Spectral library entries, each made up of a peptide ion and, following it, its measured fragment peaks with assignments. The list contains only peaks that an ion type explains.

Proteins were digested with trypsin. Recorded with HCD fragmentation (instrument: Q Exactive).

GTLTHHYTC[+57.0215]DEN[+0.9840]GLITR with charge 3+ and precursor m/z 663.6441
1479.653/9.0 "y12"
1342.596/22.4 "y11"
1324.588/3.1 "y11-H2O"
1186.495/3.9 "b10"
1179.531/25.7 "y10"
1161.519/3.8 "y10-H2O"
1078.484/31.0 "y9"
1061.461/4.4 "y9-NH3"
918.452/39.5 "y8"
915.925/8.8 "y15^2"
911.438/7.4 "b8"
906.920/4.1 "y15-H2O^2"
900.440/4.3 "y8-H2O"
893.427/6.8 "b8-H2O"
859.383/15.6 "y14^2"
850.878/4.2 "y14-NH3^2"
850.378/3.7 "y14-H2O^2"
810.390/9.9 "b7"
808.859/9.5 "y13^2"
803.425/39.7 "y7"
799.854/4.4 "y13-H2O^2"
785.415/18.7 "y7-H2O"
782.397/4.7 "a7"
744.295/5.0 "b13^2"
740.329/17.0 "y12^2"
731.323/6.6 "y12-H2O^2"
715.786/4.6 "b12^2"
706.779/3.3 "b12-H2O^2"
674.383/70.0 "y6"
658.272/4.2 "b11^2"
657.640/7.1 "prec-H2O^3"
647.326/19.5 "b6"
629.316/6.5 "b6-H2O"
619.331/10.0 "a6"
593.751/21.1 "b10^2"
584.746/9.1 "b10-H2O^2"
559.356/100.0 "y5"
539.237/6.3 "THHY internal"
536.238/4.7 "b9^2"
527.233/4.6 "b9-H2O^2"
510.267/6.0 "b5"
502.335/14.1 "y4"
492.257/6.0 "b5-H2O"
489.258/5.7 "LTHH internal"
482.271/3.2 "a5"
456.222/11.0 "b8^2"
447.215/11.1 "b8-H2O^2"
405.698/8.1 "b7^2"
405.107/4.2 "C[+57.0215]DE internal"
389.250/43.0 "y3"
377.112/6.2 "TC[+57.0215]D internal"
376.173/14.6 "THH internal"
373.207/4.6 "b4"
372.224/4.7 "y3-NH3"
358.162/5.4 "THH-H2O internal"
352.198/6.0 "LTH internal"
301.129/18.5 "HY internal"
286.139/4.8 "N[+0.9840]GL internal"
276.167/28.6 "y2"
276.065/9.5 "C[+57.0215]D internal"
275.125/18.2 "HH internal"
273.134/7.6 "HY-CO internal"
262.085/4.0 "TC[+57.0215] internal"
259.140/12.5 "y2-NH3"
254.150/22.2 "b3-H2O"
247.130/3.9 "HH-CO internal"
245.077/4.7 "DE internal"
239.114/14.4 "TH internal"
217.082/4.2 "DE-CO internal"
215.139/10.3 "TL internal"
187.144/12.9 "TL-CO internal"
175.119/25.2 "y1"
159.076/17.6 "b2"
158.092/4.9 "y1-NH3"
141.066/5.0 "b2-H2O"
Certainty: 99%